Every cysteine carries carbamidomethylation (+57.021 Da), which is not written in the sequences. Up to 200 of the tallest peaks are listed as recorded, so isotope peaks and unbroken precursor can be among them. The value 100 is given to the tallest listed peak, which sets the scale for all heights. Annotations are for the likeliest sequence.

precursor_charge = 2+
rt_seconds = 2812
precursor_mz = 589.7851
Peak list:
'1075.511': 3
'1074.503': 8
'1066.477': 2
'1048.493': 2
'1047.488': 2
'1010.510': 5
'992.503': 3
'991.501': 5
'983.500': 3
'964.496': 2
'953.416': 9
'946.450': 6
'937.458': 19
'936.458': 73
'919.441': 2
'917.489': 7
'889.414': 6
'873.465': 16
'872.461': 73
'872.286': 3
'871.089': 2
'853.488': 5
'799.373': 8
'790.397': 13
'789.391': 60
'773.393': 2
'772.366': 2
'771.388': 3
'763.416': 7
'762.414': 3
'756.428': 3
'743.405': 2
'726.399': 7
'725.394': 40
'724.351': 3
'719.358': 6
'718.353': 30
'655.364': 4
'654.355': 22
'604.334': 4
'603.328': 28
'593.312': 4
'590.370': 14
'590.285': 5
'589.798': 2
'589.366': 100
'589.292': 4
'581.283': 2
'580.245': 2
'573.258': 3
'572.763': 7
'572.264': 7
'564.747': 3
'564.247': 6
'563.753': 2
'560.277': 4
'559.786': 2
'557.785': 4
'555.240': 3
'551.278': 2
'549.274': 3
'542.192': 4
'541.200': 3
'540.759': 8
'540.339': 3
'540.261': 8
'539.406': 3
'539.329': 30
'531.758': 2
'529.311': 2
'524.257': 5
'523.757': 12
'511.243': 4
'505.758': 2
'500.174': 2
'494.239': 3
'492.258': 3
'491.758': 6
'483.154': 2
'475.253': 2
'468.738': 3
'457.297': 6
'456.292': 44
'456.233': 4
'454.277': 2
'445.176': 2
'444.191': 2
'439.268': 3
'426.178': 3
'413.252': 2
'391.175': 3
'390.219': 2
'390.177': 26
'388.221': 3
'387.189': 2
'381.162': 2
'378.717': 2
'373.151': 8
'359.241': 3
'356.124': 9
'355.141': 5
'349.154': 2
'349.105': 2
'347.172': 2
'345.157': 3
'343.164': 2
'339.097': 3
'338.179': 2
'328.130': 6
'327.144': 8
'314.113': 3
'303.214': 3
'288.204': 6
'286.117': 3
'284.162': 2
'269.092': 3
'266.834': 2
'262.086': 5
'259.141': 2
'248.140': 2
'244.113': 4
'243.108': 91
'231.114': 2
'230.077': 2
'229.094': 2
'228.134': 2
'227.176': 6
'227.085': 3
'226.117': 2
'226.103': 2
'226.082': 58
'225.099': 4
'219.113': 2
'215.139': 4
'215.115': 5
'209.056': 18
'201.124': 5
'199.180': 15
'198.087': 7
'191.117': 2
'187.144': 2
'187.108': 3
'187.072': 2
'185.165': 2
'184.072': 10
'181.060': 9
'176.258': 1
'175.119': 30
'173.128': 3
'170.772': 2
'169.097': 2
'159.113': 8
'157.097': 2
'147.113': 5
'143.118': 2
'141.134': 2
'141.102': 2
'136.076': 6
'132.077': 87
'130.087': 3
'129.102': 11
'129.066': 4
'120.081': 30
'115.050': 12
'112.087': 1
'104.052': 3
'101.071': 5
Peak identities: 175.119 y1; 288.204 y2; 359.241 y3; 456.292 y4; 603.328 y5; 718.353 y6; 789.391 y7; 936.458 y8; 468.738 y8++; 243.108 b2; 390.177 b3; 439.268 y4-NH3; 539.329 y5-CH4SO; 654.355 y6-CH4SO; 725.394 y7-CH4SO; 771.388 y7-H2O; 772.366 y7-NH3; 872.461 y8-CH4SO; 919.441 y8-NH3; 1047.488 y9-NH3; 523.757 y9-H2O++; 225.099 b2-H2O; 226.082 b2-NH3; 373.151 b3-NH3; 444.191 b4-NH3; 215.115 a2; 557.785 p-CH4SO++; 141.102 internal-PA-CO; 169.097 internal-PA; 187.072 internal-AD; 191.117 internal-FA-CO; 219.113 internal-FA; 347.172 internal-QFA; 101.071 imm Q; 104.052 imm M; 112.087 imm R-NH3; 120.081 imm F; 227.085 b2-NH3 iso1; 244.113 b2 iso1; 457.297 y4 iso1; 524.257 y9-H2O++ iso1; 604.334 y5 iso1; 655.364 y6-CH4SO iso1; 719.358 y6 iso1; 726.399 y7-CH4SO iso1; 790.397 y7 iso1; 873.465 y8-CH4SO iso1; 937.458 y8 iso1; 1048.493 y9-NH3 iso1
First choice: NQFADM(+15.99)PALR
Chance of being right: 99%
Calculated mass: 1177.5550 Da
Matched intensity: 55%
Bond coverage: 8 of 9
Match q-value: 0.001
Precursor neutral mass: 1177.556 Da
Order not fixed by the main ion series: N1-Q2

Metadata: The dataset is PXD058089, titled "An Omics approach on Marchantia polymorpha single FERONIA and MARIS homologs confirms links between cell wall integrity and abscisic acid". The sample was prepared from Marchantia polymorpha. Sample details: run type: fraction series; material: thallus with rhizoids; pooled conditions: Tak-1, Tak-2, Mpfer-1, Mpmri-1; extract: strong cation exchange fractionation; fraction: SCX fraction 6. Digestion: trypsin. Run on Q Exactive Plus, fragmented with HCD.